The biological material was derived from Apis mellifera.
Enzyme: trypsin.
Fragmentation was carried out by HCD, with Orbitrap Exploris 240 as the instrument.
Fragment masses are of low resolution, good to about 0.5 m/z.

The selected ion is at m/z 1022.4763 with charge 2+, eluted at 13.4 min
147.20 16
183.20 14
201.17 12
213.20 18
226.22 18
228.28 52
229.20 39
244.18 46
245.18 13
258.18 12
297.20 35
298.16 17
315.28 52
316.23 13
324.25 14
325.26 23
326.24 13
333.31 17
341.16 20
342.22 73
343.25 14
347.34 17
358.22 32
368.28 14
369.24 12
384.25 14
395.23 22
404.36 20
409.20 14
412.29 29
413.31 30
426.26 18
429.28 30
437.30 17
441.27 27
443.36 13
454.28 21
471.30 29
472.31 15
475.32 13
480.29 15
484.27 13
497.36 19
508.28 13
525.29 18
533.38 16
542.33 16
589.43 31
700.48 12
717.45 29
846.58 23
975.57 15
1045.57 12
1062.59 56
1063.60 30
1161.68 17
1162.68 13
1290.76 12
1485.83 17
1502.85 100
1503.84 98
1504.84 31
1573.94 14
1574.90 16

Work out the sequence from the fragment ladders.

Precursor: m/z 1022.4763; charge: 2+; neutral mass: 2042.938 Da.

y ladder (C-terminus first), start = water + proton (19.018):
y1 147.20: +128.18 = K/Q
y3 347.34: +200.14 = a gap consistent with A + E, or C + P, or L/I + S, or T + V
y4 475.32: +127.98 = K/Q
y5 589.43: +114.11 = N
y6 717.45: +128.02 = K/Q
y7 846.58: +129.13 = E
y8 975.57: +128.99 = E
y9 1062.59: +87.02 = S
y10 1161.68: +99.09 = V
y11 1290.76: +129.08 = E
y13 1502.85: +212.09 = a gap consistent with D + P, or L/I + V
y14 1573.94: +71.09 = A
Between the last y ion and the whole peptide (MH+): 470.01 = an open gap

b-ion series, N-terminus onward, starting at 1.007 (a proton):
b ion 342.22: +341.21 = an open gap
b ion 471.30: +129.08 = E
b ion 542.33: +71.03 = A

From these steps alone: <gap 341.21>EA<gap 212.09>EVSEE(K/Q)N(K/Q)<gap 200.14>(K/Q).

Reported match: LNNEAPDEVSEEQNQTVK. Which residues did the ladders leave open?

LNN accounts for the 341.21 gap (calc. 341.170).
PD accounts for the 212.09 gap (calc. 212.080).
TV accounts for the 200.14 gap (calc. 200.116).
Whole peptide: calculated 2042.939 Da, measured 2042.938.

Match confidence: almost certain, 99%
Labelled peaks:
147.20	y1
347.34	y3
475.32	y4
589.43	y5
717.45	y6
846.58	y7
975.57	y8
1062.59	y9
1161.68	y10
1290.76	y11
1502.85	y13
1573.94	y14
342.22	b3
471.30	b4
542.33	b5
700.48	y6-NH3
1045.57	y9-NH3
324.25	b3-H2O
325.26	b3-NH3
454.28	b4-NH3
525.29	b5-NH3
443.36	a4
228.28	b2 or y2-H2O
1063.60	y9 isotope
1162.68	y10 isotope
1503.84	y13 isotope
1574.90	y14 isotope